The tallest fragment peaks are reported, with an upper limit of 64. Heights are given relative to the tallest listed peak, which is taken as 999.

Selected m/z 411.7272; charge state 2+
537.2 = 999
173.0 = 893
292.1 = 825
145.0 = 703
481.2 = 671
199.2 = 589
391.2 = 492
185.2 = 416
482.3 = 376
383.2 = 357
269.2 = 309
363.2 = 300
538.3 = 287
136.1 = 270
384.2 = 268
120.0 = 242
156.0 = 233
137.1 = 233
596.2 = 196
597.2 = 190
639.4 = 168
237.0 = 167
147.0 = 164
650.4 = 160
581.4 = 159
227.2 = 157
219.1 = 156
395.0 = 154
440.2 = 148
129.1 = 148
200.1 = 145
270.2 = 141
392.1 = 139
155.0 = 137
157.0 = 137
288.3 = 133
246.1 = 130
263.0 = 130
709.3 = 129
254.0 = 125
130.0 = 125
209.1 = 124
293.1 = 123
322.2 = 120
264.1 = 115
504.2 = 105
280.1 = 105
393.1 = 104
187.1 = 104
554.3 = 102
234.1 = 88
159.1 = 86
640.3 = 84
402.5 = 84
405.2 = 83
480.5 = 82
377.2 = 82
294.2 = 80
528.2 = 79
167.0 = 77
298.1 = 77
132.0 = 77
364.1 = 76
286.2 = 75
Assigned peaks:
- y1 +Q, 147.0
- y2 +V, 246.1
- y5 +PGH, 537.2
- y5(2+), 269.2
- y6 +I, 650.4
- b2 +TA, 173.0
- b3 +I, 286.2
- b2-18, 155.0
- a2, 145.0
- y3 or b4, 383.2
- y4 or b5, 440.2
- y5 iso1, 538.3
Top hit: TAIPGHVQ
Confidence: 0.98
Modified residues: none; Theoretical neutral mass: 821.4396 Da; Error: +0.4 ppm; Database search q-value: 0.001; From protein: ATP-dependent 6-phosphofructokinase subunit alpha (PFK1, P16861); Measured neutral mass: 821.440 Da; Specificity: one end was not made by the enzyme

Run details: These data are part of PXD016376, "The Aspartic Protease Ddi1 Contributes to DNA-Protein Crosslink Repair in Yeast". The sample was sourced from Saccharomyces cerevisiae. Experimental condition: material: chromatin fraction. Proteolysis was carried out with trypsin. The spectra come from Orbitrap Fusion, and fragmentation was by HCD. MS2 resolution: low (0.5 m/z tolerance).